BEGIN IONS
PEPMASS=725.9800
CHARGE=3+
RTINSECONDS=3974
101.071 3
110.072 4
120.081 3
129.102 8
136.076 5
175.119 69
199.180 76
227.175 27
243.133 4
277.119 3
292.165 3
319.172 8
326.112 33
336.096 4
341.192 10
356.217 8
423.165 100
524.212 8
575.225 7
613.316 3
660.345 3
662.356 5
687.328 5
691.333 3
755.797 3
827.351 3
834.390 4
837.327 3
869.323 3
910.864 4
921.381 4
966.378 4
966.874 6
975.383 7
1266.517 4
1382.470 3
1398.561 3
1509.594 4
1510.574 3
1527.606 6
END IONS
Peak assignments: 175.119: y1, 326.112: y2, 423.165: y3, 524.212: y4, 869.323: y7, 1510.574: y12, 755.797: y12++, 837.327: y13++, 910.864: y14++, 975.383: y15++, 227.175: b2, 356.217: b3, 966.378: y15-H2O++, 966.874: y15-NH3++, 199.180: a2, 243.133: internal IE, 277.119: internal EF, 292.165: internal YK, 101.071: immonium Q, 110.072: immonium H, 120.081: immonium F, 136.076: immonium Y
Sequences that fit:
  LIEFYKHESC[Carbamidomethyl]GQC[Carbamidomethyl]TPC[Trioxidation]R (good)
Mods: carbamidomethylation on C10, carbamidomethylation on C13 and trioxidation on C16
Elemental formula: C90H138N26O31S3
Mass error: -0.1 ppm
Explained intensity: 82%
Bond coverage: 9 of 16
Neutral mass: 2174.918 Da
Residues whose order the peaks leave open: K6-C10, G11-C13

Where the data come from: organism=Mus musculus. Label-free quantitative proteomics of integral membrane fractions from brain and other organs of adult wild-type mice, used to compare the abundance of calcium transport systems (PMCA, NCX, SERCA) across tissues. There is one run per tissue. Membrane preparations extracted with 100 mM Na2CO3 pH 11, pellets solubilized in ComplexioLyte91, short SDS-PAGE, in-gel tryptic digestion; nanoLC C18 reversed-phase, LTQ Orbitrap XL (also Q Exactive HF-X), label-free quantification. Experimental condition: genotype: wild type; material: kidney; extract: integral membrane fraction (carbonate-extracted); time: adult. Digested with trypsin.